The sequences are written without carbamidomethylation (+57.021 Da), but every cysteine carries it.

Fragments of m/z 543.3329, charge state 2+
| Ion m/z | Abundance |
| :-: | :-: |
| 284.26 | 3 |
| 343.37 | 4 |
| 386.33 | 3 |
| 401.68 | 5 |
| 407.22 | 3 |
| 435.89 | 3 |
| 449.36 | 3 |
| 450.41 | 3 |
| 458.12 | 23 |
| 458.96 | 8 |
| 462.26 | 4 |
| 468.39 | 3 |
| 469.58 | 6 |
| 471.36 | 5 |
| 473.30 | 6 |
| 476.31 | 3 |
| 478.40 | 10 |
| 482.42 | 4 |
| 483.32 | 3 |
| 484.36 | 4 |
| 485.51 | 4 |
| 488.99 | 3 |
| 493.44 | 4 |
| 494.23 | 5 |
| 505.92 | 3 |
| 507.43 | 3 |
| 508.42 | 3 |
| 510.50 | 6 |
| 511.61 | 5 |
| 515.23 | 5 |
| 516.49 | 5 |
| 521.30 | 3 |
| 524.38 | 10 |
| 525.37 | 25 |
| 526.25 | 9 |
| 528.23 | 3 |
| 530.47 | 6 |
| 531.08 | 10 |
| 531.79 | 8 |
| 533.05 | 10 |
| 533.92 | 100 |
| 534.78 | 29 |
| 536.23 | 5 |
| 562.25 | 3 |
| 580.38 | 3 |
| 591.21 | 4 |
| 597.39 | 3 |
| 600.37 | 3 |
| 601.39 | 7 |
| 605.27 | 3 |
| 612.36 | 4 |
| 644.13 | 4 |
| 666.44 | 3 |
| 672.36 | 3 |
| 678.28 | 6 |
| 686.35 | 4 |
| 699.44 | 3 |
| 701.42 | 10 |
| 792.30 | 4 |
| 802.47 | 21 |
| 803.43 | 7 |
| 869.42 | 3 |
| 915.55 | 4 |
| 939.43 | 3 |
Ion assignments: b3+ (284.26); y3+ (343.37); y8++ or a5+ (458.12); y4+ (471.36); precursor-H2O++ (533.92); b6-H2O+ (597.39); y5+ (600.37); y6+ (701.42); y7+ (802.47); y7+ 13C (803.43); y8+ (915.55); b9+ (939.43)
Putative peptide: GLITTEKPVK
How sure: 99%
Monoisotopic mass: 1084.6492 Da
Error: +1.9 ppm
Matched intensity: 39%
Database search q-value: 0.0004
Order taken from the database: G1-L2, P8-V9

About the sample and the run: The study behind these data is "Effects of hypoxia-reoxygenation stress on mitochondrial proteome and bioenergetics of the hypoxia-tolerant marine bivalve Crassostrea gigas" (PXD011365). Organism: Magallana gigas. Conditions of this sample: material: gill mitochondria; extract: phosphoprotein-enriched mitochondrial proteins. Proteins were subjected to digestion with trypsin. Expect fragment mass errors of up to 0.5 m/z.